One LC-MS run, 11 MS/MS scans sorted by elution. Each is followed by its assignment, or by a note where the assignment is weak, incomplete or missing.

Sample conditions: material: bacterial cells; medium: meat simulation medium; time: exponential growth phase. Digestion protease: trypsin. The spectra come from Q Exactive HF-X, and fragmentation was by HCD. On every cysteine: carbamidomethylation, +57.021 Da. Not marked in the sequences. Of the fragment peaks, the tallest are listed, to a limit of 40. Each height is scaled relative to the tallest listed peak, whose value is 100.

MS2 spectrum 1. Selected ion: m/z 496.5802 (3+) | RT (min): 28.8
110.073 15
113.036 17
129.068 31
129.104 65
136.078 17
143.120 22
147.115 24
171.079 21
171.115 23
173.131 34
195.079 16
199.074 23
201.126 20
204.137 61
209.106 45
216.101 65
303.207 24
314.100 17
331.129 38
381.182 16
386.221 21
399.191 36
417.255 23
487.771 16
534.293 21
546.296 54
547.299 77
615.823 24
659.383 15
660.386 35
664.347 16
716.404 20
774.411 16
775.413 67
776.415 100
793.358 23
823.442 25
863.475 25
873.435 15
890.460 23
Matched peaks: -
Sequence: no confident match

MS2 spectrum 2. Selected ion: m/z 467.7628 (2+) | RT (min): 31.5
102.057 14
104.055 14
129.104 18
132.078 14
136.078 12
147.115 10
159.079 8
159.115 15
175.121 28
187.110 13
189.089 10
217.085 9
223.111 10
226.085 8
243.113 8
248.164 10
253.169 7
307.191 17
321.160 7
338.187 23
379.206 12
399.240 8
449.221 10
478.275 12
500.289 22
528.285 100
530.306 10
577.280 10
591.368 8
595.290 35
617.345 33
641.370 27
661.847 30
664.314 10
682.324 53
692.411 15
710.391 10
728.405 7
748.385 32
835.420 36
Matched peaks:
147.12  y1
248.16  y2
379.21  y3
478.28  y4
692.41  y6
243.11  b2
129.10  y1-H2O
226.09  b2-NH3
104.06  immonium M
Sequence: NQTIVMTK, probability 90%
Formula: C39H71N11O13S
Monoisotopic mass: 933.4954 Da
Precursor error: +16.8 ppm
Protein: Probable nicotinate-nucleotide adenylyltransferase (nadD, A0AAW8REH5)

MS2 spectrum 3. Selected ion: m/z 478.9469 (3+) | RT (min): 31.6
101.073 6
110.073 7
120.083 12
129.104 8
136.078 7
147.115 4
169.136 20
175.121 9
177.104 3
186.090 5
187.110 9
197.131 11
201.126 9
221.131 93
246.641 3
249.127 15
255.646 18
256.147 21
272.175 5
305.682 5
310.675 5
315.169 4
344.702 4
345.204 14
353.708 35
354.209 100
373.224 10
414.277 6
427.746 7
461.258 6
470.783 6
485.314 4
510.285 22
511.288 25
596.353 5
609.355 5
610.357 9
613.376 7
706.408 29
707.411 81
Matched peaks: -
Sequence: unknown

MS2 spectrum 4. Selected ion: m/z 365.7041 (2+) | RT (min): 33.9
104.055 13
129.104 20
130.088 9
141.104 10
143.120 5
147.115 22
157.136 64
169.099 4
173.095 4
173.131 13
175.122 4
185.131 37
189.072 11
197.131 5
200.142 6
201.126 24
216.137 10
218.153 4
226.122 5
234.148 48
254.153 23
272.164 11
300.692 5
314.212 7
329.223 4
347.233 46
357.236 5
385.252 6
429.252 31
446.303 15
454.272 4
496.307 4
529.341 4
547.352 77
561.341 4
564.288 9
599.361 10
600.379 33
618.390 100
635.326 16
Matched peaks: -
Sequence: not identified

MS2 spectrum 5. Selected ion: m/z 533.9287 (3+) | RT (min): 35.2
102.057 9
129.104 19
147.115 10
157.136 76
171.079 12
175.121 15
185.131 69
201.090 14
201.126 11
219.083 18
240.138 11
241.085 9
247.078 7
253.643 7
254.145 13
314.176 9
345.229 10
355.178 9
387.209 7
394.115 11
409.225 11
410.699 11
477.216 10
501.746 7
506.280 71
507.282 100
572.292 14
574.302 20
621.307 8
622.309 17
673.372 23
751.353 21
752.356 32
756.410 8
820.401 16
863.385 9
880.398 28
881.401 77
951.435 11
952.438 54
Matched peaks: -
Sequence: no confident match

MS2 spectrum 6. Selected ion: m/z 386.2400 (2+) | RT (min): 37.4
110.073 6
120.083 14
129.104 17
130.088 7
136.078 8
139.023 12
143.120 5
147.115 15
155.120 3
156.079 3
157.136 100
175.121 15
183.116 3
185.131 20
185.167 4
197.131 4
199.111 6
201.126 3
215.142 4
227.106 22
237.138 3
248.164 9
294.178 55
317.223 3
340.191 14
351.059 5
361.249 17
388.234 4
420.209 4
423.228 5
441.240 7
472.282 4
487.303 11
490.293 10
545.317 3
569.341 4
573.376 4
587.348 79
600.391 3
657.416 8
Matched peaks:
147.12  y1
248.16  y2
361.25  y3
490.29  y4
587.35  y5
294.18  y5^2
185.13  b2
129.10  y1-H2O
130.09  y1-NH3
472.28  y4-H2O
237.14  y4-NH3^2
569.34  y5-H2O
157.14  a2
197.13  internal LT-H2O
199.11  internal PE-CO
215.14  internal LT
227.11  internal PE
340.19  internal IPE
441.24  internal PELT
Sequence: AIPELTK, probability 85%
Formula: C35H62N8O11
Monoisotopic mass: 770.4538 Da
Precursor error: +15.1 ppm

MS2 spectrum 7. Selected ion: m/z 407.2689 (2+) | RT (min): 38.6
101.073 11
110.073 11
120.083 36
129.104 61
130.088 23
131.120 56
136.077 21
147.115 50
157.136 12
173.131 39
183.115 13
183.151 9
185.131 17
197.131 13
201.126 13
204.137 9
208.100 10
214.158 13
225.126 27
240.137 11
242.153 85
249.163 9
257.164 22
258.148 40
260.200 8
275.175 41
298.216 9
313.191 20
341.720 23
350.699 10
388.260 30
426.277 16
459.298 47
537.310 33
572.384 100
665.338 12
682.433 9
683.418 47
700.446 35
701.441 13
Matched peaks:
147.12  y1
275.18  y2
388.26  y3
459.30  y4
572.38  y5
700.45  y6
242.15  b2
426.28  b4
129.10  y1-H2O
130.09  y1-NH3
257.16  y2-H2O
258.15  y2-NH3
683.42  y6-NH3
225.13  b2-NH3
214.16  a2
157.14  internal IA-CO
185.13  internal IA
298.22  internal IAI
313.19  internal QIA
101.07  immonium Q
Sequence: IQIAIQK, probability 95%
Formula: C37H68N10O10
Monoisotopic mass: 812.5120 Da
Precursor error: +13.8 ppm
Protein: ATP-dependent helicase/nuclease subunit A (addA, A0A7Z8G4J8)

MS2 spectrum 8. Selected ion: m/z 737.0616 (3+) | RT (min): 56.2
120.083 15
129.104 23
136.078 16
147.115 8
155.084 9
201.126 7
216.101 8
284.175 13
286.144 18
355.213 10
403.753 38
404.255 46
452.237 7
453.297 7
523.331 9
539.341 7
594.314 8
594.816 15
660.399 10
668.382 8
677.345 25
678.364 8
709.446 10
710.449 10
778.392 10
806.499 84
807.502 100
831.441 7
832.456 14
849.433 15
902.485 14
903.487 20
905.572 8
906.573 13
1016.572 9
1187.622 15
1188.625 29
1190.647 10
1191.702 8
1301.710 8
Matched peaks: -
Sequence: no peptide assigned

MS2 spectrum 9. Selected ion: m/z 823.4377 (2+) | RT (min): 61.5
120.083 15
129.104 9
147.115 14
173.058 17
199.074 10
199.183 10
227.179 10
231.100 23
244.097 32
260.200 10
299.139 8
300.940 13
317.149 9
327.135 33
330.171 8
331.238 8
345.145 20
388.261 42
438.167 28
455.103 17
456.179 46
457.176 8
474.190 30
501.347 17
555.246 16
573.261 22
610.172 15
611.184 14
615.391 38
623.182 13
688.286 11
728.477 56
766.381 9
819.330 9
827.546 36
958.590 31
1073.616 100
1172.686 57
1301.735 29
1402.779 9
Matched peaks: -
Sequence: unidentified

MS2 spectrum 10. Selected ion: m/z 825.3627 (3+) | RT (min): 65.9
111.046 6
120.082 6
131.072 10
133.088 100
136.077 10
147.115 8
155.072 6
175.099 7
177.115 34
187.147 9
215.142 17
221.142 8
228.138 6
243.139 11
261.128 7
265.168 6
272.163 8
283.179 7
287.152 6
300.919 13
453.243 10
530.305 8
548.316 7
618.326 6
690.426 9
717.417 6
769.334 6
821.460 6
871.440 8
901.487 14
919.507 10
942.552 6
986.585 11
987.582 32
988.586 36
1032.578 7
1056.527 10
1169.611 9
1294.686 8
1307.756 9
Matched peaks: -
Sequence: unidentified

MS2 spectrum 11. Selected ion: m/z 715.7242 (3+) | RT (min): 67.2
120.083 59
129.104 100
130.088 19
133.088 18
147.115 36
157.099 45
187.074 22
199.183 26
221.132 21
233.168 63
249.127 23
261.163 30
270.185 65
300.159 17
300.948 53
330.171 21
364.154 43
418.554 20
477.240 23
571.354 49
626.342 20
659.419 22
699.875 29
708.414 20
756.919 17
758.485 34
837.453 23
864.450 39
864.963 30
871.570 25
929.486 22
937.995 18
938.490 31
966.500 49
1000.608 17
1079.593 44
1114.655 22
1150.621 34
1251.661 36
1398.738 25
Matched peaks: -
Sequence: unassigned